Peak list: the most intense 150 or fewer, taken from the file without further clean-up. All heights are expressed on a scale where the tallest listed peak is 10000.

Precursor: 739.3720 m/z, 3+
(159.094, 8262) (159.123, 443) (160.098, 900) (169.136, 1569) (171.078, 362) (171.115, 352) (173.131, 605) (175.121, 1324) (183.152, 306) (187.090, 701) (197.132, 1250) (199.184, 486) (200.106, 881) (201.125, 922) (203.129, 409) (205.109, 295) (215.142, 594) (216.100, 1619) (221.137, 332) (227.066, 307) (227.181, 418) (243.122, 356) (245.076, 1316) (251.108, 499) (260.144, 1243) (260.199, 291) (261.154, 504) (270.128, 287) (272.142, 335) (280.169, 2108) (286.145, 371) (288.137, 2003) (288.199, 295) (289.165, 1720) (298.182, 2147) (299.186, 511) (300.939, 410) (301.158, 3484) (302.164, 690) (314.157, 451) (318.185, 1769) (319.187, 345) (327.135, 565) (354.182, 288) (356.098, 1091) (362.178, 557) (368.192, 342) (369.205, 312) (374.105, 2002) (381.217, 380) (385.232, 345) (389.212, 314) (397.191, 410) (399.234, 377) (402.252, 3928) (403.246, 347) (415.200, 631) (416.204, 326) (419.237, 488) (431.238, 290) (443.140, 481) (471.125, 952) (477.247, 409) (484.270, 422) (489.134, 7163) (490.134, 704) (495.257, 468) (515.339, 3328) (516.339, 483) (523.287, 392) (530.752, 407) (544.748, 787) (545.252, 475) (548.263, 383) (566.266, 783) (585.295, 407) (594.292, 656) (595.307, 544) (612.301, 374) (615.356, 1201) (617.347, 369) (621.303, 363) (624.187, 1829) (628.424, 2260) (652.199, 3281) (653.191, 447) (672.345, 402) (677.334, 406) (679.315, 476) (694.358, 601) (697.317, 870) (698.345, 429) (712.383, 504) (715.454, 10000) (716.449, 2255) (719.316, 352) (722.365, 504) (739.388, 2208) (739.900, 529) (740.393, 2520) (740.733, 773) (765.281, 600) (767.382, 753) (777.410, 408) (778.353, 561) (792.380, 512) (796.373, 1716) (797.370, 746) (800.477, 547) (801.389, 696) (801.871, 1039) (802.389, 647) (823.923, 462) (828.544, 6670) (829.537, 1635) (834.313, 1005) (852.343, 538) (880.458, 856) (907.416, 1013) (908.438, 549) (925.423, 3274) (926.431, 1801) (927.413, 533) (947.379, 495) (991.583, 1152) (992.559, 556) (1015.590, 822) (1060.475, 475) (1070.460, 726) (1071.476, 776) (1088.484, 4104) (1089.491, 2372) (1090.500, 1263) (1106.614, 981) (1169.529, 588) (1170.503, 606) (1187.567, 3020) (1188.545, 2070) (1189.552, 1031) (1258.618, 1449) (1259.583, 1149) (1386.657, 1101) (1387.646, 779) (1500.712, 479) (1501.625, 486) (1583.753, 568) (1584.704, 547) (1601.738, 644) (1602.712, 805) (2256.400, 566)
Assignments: [(318.185, "y2"), (419.237, "y3"), (615.356, "y5"), (566.266, "b5"), (697.317, "b6"), (796.373, "b7"), (925.423, "b8"), (1088.484, "b9"), (544.748, "b9++"), (1187.567, "b10"), (594.292, "b10++"), (1386.657, "b12"), (1500.712, "b13"), (1601.738, "b14"), (801.389, "b14++"), (548.263, "b5-H2O"), (778.353, "b7-H2O"), (907.416, "b8-H2O"), (1070.460, "b9-H2O"), (1169.529, "b10-H2O"), (1583.753, "b14-H2O"), (1584.704, "b14-NH3"), (792.380, "b14-H2O++"), (159.094, "Imm-W"), (160.098, "Imm-W isotope"), (319.187, "y2 isotope"), (545.252, "b9++ isotope"), (797.370, "b7 isotope"), (926.431, "b8 isotope"), (1089.491, "b9 isotope"), (1090.500, "b9 2nd isotope")]
Sequence: EALDHMVEYVAQNTPVTWL
Assignment confidence: 0.90
Also possible: none found
PTMs: none
Monoisotopic mass: 2215.0620 Da
Precursor error: +14.5 ppm
Intensity explained: 26%
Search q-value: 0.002
Organism: Homo sapiens

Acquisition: Biological source: Homo sapiens. Recorded for this sample: strain: HK-2; material: cells; treatment: sodium oxalate. Digestion: trypsin. The fragmentation method was HCD, and the measurements were made on Q Exactive.